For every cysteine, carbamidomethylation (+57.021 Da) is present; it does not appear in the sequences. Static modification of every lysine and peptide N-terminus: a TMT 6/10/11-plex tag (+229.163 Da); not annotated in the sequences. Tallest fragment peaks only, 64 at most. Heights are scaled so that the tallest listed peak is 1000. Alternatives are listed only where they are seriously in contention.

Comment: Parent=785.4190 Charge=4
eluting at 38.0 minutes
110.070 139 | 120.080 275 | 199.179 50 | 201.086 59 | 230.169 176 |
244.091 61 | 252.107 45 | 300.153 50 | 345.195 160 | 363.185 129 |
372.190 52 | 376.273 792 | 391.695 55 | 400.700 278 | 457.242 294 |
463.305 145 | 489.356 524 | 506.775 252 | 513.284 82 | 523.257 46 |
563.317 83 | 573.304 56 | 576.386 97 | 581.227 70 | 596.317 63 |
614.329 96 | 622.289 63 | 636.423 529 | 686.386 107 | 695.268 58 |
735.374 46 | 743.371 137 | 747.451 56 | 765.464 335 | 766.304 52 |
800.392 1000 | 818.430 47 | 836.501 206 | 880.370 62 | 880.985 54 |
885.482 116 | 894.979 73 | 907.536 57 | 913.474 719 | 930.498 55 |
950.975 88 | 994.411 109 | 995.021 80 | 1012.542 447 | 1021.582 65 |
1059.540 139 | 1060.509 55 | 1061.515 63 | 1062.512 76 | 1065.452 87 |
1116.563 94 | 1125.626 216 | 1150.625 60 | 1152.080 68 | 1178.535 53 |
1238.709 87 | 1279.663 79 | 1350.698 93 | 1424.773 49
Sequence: DPATEGIVLIGEIGGHAEENAAEFLK
Confidence: 99%
PTMs: only the fixed ones; Chemical formula: C134[13C]8H226N32[15N]2O45; Theoretical neutral mass: 3137.6650 Da; Mass error: -5.8 ppm; Intensity explained: 75%; Order taken from the database: P2-A3, G11-E12, I13-H16
Fragment matches: 110.070 -> imm. H, 120.080 -> imm. F, 201.086 -> internal AE, 230.169 -> tag ion, 244.091 -> internal EN, 252.107 -> internal GGH, 300.153 -> internal EGI, 345.195 -> b(1), 376.273 -> y(1), 489.356 -> y(2), 513.284 -> b(3), 596.317 -> b(4)-H2O, 614.329 -> b(4), 636.423 -> y(3), 735.374 -> y(11)-H2O++, 743.371 -> b(5), 747.451 -> y(4)-H2O, 765.464 -> y(4), 800.392 -> b(6), 836.501 -> y(5), 885.482 -> a(7), 894.979 -> b(16)++, 907.536 -> y(6), 913.474 -> b(7), 930.498 -> b(17)++, 950.975 -> y(16)++, 995.021 -> b(18)++, 1012.542 -> b(8), 1021.582 -> y(7), 1059.540 -> b(19)++, 1116.563 -> b(20)++, 1125.626 -> b(9), 1150.625 -> y(8), 1152.080 -> b(21)++, 1238.709 -> b(10), 1279.663 -> y(9), 1350.698 -> y(10), 1424.773 -> b(12)

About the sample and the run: Proteins were proteolysed with trypsin. Fragmentation technique: HCD.